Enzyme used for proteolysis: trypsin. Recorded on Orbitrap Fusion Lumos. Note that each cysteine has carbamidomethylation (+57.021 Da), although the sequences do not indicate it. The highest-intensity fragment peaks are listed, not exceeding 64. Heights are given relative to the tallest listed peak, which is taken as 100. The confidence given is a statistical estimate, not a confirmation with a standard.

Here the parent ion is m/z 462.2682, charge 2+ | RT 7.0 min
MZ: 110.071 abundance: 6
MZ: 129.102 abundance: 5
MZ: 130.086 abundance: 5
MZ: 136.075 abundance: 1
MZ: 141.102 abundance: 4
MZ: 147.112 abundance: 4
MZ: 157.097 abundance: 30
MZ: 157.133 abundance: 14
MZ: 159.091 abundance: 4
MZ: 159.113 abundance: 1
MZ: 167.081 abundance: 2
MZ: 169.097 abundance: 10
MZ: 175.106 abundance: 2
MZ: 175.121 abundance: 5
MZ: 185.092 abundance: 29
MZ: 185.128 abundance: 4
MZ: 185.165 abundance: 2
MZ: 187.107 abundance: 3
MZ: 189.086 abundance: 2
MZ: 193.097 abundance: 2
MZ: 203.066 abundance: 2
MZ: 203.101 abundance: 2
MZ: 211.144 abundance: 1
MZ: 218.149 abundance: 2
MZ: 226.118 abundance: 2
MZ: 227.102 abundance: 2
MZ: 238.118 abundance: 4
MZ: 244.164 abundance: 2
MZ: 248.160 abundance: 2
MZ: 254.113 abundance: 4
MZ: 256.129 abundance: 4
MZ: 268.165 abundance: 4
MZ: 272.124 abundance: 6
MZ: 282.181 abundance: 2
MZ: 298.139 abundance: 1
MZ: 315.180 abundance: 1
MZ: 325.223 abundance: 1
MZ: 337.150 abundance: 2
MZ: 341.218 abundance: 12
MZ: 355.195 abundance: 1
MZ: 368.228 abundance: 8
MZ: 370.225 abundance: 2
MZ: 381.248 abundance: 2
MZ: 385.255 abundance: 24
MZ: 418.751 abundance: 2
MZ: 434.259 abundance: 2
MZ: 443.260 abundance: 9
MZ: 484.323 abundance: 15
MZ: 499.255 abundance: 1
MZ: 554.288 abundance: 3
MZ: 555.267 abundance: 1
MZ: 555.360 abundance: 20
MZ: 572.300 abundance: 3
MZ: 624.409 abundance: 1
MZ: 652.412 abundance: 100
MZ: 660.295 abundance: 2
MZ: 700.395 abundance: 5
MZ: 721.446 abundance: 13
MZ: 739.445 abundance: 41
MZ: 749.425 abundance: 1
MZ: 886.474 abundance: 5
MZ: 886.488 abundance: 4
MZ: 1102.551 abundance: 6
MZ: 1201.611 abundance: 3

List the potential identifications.
SPSPAVPLR
Match confidence: very strong

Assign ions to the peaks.
141.10: internal-PA-CO, 157.10: a2, 167.08: b2-H2O, 169.10: internal-PA, 175.12: y1, 185.09: b2, 211.14: internal-PL, 238.12: internal-SPA-H2O, 254.11: b3-H2O, 256.13: internal-SPA, 268.17: internal-PAV, 272.12: b3, 355.20: internal-SPAV, 368.23: y3-NH3, 370.23: y7++, 381.25: internal-AVPL, 385.26: y3, 418.75: y8++, 484.32: y4, 555.36: y5, 652.41: y6, 739.45: y7, 749.43: b8